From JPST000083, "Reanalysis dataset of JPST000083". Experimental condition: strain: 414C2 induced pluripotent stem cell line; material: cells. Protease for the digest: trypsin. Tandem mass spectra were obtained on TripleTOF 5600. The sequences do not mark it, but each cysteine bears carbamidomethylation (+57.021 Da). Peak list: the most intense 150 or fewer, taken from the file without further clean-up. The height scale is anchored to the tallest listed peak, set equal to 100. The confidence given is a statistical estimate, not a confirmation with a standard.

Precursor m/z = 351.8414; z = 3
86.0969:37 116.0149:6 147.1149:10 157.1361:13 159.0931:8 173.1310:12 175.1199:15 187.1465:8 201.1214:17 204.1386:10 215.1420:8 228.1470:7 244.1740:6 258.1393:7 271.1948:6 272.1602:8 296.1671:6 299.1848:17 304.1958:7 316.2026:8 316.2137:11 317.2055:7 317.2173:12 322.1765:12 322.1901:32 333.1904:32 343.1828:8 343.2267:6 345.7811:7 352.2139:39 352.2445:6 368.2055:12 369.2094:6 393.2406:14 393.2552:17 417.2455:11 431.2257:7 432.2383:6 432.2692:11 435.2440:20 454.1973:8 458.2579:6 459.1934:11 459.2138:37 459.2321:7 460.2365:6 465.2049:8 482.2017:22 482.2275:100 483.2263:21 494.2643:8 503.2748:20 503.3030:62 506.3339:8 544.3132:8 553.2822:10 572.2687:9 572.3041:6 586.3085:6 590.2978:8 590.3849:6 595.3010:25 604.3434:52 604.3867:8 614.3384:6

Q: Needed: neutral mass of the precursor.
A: (m/z − 1.00728) × 3 = 1052.502 Da.

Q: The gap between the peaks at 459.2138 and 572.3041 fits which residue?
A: With a residue mass of 113.0841, leucine or isoleucine (L/I) matches the gap of 113.0903.

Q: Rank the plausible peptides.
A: RAACLCFR (almost certain, 99%)

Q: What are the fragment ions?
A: 86.0969 -> imm(L/I), 175.1199 -> y1, 228.1470 -> b2, 271.1948 -> a3, 299.1848 -> b3, 322.1901 -> y2, 459.2138 -> b4, 482.2275 -> y3, 483.2263 -> y3 M+1, 572.3041 -> b5, 595.3010 -> y4

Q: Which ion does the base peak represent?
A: The signal at m/z 482.2275 is annotated y3: the last 3 residues (CFR), charge 1+.